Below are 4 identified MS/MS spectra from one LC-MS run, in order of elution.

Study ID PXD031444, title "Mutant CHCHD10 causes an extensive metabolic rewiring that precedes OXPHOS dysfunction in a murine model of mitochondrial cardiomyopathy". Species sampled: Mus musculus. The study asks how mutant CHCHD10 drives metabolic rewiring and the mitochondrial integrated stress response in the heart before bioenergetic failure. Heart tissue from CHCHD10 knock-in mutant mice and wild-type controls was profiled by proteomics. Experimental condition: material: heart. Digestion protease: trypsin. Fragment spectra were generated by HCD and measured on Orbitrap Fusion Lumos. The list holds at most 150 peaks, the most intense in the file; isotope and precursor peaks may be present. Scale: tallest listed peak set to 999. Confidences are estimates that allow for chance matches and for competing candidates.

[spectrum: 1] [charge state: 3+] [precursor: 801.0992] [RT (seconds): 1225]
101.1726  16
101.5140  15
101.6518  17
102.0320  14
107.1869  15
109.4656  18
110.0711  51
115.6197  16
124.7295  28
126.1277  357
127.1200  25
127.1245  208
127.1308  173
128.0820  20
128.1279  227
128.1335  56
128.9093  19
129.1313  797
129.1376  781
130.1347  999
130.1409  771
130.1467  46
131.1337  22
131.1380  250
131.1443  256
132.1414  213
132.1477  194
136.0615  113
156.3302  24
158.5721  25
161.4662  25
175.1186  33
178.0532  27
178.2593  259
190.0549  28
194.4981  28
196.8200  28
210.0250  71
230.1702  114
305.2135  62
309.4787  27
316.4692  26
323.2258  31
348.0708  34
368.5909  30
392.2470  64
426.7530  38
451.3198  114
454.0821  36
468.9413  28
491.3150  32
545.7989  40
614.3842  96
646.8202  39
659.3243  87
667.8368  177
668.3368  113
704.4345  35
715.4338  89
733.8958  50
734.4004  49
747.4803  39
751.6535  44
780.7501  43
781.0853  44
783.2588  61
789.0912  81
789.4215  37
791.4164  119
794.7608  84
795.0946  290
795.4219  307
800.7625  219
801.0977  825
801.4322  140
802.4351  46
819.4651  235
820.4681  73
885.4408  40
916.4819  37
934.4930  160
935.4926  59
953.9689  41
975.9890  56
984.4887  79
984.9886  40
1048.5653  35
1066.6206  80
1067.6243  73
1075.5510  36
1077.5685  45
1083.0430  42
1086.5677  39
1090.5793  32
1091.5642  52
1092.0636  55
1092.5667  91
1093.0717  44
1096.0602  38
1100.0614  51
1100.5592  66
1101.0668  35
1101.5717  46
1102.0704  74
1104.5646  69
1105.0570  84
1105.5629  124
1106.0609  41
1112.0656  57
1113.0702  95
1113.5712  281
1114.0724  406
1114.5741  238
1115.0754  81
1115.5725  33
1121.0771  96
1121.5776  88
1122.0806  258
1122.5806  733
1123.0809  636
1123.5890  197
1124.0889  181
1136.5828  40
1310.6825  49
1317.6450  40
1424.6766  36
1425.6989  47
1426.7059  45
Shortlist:
1. (+304.21)-SVGRDDREDITHTYK(+304.21) as its M+1 isotope, almost certain, 99%
Intensity explained: 59%
Species: Mus musculus
Precursor neutral mass: 2400.276 Da (M+1 peak)
Residues whose order the peaks leave open: G3-R4, E8-D9, I10-T11
Explained peaks: 110.0711 (imm H) | 126.1277 (reporter) | 127.1200 (reporter) | 127.1245 (reporter) | 127.1308 (reporter) | 128.1279 (reporter) | 128.1335 (reporter) | 129.1313 (reporter) | 129.1376 (reporter) | 130.1347 (reporter) | 130.1409 (reporter) | 130.1467 (reporter) | 131.1337 (reporter) | 131.1380 (reporter) | 131.1443 (reporter) | 132.1414 (reporter) | 132.1477 (reporter) | 305.2135 (tag ion) | 392.2470 (b1) | 426.7530 (y4++) | 451.3198 (y1) | 491.3150 (b2) | 545.7989 (b7++) | 614.3842 (y2) | 659.3243 (b9-NH3++) | 667.8368 (b9++) | 668.3368 (b9++ M+1) | 704.4345 (b4) | 715.4338 (y3) | 733.8958 (y9++) | 734.4004 (y9++ M+1) | 791.4164 (y10++) | 794.7608 (precursor-H2O+++) | 795.0946 (precursor-NH3+++) | 795.4219 (precursor-NH3+++ M+1) | 800.7625 (precursor+++) | 801.0977 (precursor+++ M+1) | 801.4322 (precursor+++ M+2) | 819.4651 (b5) | 820.4681 (b5 M+1) | 885.4408 (b13-NH3++) | 916.4819 (b6-H2O) | 934.4930 (b6) | 935.4926 (b6 M+1) | 1066.6206 (y6) | 1067.6243 (y6 M+1) | 1090.5793 (b7) | 1310.6825 (y8) | 1317.6450 (b9-NH3)

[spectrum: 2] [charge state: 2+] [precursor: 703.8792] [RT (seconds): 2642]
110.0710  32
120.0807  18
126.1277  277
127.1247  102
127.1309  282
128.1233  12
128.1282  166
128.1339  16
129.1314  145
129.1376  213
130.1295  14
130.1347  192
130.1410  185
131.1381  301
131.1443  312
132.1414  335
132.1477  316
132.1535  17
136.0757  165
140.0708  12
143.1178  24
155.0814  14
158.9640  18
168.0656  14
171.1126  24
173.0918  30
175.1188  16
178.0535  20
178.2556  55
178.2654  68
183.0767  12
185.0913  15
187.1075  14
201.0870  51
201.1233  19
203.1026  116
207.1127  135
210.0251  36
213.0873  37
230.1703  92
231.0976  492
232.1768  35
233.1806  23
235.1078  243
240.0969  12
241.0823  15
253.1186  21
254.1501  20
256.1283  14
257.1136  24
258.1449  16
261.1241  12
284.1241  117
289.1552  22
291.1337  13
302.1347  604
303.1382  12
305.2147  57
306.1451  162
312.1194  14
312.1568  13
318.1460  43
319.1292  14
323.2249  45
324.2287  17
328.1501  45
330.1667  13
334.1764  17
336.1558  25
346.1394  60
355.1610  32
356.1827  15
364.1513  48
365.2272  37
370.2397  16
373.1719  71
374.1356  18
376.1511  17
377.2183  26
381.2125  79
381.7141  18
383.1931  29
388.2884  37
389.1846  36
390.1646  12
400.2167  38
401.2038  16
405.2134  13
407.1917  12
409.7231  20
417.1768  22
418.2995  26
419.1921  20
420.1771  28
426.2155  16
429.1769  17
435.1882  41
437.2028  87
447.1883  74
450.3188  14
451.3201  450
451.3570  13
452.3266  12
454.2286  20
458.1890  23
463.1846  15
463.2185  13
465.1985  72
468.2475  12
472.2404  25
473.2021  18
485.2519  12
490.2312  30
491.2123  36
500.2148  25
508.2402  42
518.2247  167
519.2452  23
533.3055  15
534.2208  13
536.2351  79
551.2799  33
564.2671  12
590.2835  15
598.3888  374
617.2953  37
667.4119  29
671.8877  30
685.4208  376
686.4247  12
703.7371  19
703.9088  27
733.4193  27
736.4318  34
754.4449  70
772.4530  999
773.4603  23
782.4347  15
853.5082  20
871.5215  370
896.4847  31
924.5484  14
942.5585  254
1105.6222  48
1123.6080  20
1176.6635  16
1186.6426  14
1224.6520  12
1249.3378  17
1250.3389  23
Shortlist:
1. TEAYAVSSFK(+304.21), almost certain, 99%
Error: +1.7 ppm
Intensity explained: 81%
Species: Mus musculus
Precursor neutral mass: 1405.744 Da
Residues whose order the peaks leave open: T1-E2
Explained peaks: 120.0807 (imm F) | 126.1277 (reporter) | 127.1247 (reporter) | 127.1309 (reporter) | 128.1233 (reporter) | 128.1282 (reporter) | 128.1339 (reporter) | 129.1314 (reporter) | 129.1376 (reporter) | 130.1295 (reporter) | 130.1347 (reporter) | 130.1410 (reporter) | 131.1381 (reporter) | 131.1443 (reporter) | 132.1414 (reporter) | 132.1477 (reporter) | 132.1535 (reporter) | 136.0757 (imm Y) | 143.1178 (internal AV-CO) | 171.1126 (internal AV) | 173.0918 (internal EA-CO) | 183.0767 (internal EA-H2O) | 187.1075 (internal VS) | 201.0870 (internal EA) | 203.1026 (a2) | 207.1127 (internal AY-CO) | 213.0873 (b2-H2O) | 231.0976 (b2) | 235.1078 (internal AY) | 258.1449 (internal AVS) | 284.1241 (b3-H2O) | 302.1347 (b3) | 303.1382 (b3 M+1) | 305.2147 (tag ion) | 306.1451 (internal AYA) | 334.1764 (internal YAV) | 346.1394 (internal EAY-H2O) | 364.1513 (internal EAY) | 405.2134 (internal AYAV) | 435.1882 (internal EAYA) | 437.2028 (a4) | 447.1883 (b4-H2O) | 451.3201 (y1) | 452.3266 (y1 M+1) | 465.1985 (b4) | 508.2402 (a5) | 518.2247 (b5-H2O) | 536.2351 (b5) | 598.3888 (y2) | 617.2953 (b6-H2O) | 667.4119 (y3-H2O) | 685.4208 (y3) | 686.4247 (y3 M+1) | 754.4449 (y4-H2O) | 772.4530 (y4) | 773.4603 (y4 M+1) | 853.5082 (y5-H2O) | 871.5215 (y5) | 924.5484 (y6-H2O) | 942.5585 (y6) | 1105.6222 (y7) | 1176.6635 (y8)

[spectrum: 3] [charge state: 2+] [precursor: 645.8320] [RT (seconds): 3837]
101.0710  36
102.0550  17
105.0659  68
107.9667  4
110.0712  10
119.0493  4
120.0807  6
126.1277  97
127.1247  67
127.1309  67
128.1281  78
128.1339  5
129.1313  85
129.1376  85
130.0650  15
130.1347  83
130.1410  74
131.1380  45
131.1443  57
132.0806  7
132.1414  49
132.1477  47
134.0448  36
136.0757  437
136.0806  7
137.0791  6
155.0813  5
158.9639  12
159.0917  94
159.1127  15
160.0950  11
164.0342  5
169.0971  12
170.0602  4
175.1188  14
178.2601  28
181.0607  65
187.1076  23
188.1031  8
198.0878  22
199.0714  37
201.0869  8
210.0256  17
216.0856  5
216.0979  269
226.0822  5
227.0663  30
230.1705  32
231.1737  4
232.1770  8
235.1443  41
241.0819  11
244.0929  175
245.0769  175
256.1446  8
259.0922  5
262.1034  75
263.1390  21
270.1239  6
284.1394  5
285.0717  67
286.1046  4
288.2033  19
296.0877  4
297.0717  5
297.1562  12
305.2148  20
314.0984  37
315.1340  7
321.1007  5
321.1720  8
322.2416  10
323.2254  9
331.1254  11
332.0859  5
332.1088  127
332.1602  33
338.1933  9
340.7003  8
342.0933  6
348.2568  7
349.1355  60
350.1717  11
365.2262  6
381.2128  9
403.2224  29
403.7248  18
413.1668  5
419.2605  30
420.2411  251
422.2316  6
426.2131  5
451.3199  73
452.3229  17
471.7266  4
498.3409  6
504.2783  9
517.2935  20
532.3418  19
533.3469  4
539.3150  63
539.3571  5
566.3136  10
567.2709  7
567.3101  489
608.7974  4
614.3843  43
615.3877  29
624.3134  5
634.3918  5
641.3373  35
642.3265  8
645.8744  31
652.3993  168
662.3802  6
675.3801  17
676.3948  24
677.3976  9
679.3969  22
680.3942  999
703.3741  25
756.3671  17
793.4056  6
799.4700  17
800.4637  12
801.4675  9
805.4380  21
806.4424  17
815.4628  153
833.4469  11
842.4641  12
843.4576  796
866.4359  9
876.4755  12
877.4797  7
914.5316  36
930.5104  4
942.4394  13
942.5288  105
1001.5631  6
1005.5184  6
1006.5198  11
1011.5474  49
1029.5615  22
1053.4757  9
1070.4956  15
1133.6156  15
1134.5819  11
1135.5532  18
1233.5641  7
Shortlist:
1. (+304.21)-DFIYVSQD, almost certain, 99%
Error: +2.3 ppm
Intensity explained: 78%
Species: Mus musculus
Precursor neutral mass: 1289.649 Da
Residues whose order the peaks leave open: Q7-D8
Explained peaks: 101.0710 (imm Q) | 120.0807 (imm F) | 126.1277 (reporter) | 127.1247 (reporter) | 127.1309 (reporter) | 128.1281 (reporter) | 128.1339 (reporter) | 129.1313 (reporter) | 129.1376 (reporter) | 130.1347 (reporter) | 130.1410 (reporter) | 131.1380 (reporter) | 131.1443 (reporter) | 132.1414 (reporter) | 132.1477 (reporter) | 136.0757 (imm Y) | 137.0791 (imm Y M+1) | 159.1127 (internal VS-CO) | 169.0971 (internal VS-H2O) | 187.1076 (internal VS) | 188.1031 (internal SQ-CO) | 198.0878 (internal SQ-H2O) | 216.0979 (internal SQ) | 235.1443 (internal YV-CO) | 244.0929 (y2-H2O) | 245.0769 (y2-NH3) | 262.1034 (y2) | 263.1390 (internal YV) | 305.2148 (tag ion) | 331.1254 (y3-H2O) | 332.1088 (y3-NH3) | 332.1602 (internal YVS-H2O) | 349.1355 (y3) | 350.1717 (internal YVS) | 420.2411 (b1) | 539.3150 (a2) | 567.3101 (b2) | 652.3993 (a3) | 662.3802 (b3-H2O) | 680.3942 (b3) | 815.4628 (a4) | 843.4576 (b4) | 914.5316 (a5) | 942.5288 (b5) | 1001.5631 (a6) | 1011.5474 (b6-H2O) | 1029.5615 (b6)

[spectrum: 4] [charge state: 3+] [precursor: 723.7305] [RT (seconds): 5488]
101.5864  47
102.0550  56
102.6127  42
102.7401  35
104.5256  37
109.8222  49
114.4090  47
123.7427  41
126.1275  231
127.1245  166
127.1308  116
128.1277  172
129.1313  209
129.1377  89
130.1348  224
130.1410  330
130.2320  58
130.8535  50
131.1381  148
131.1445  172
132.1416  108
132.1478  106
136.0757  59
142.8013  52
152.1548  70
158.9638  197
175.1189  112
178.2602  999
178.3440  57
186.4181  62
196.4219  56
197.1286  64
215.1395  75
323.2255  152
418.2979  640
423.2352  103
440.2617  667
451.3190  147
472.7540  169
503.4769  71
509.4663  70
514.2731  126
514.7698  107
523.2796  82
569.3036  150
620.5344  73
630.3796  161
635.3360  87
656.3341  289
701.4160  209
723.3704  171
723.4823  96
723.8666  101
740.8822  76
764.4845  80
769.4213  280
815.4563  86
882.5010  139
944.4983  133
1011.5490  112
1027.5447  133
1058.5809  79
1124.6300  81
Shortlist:
1. (+304.21)-LPN(+0.98)ANETLELLSEPPAR, almost certain, 98%
Error: +2.2 ppm
Intensity explained: 60%
Species: Mus musculus
Precursor neutral mass: 2168.170 Da
Residues whose order the peaks leave open: P2-N3, P14-A16
Explained peaks: 102.0550 (imm E) | 126.1275 (reporter) | 127.1245 (reporter) | 127.1308 (reporter) | 128.1277 (reporter) | 129.1313 (reporter) | 129.1377 (reporter) | 130.1348 (reporter) | 130.1410 (reporter) | 131.1381 (reporter) | 131.1445 (reporter) | 132.1416 (reporter) | 132.1478 (reporter) | 175.1189 (y1) | 197.1286 (internal TL-H2O) | 215.1395 (internal TL) | 418.2979 (b1) | 423.2352 (y4-NH3) | 440.2617 (y4) | 569.3036 (y5) | 630.3796 (b3) | 656.3341 (y6) | 701.4160 (b4) | 769.4213 (y7) | 815.4563 (b5) | 882.5010 (y8) | 944.4983 (b6) | 1011.5490 (y9) | 1027.5447 (b7-H2O) | 1124.6300 (y10)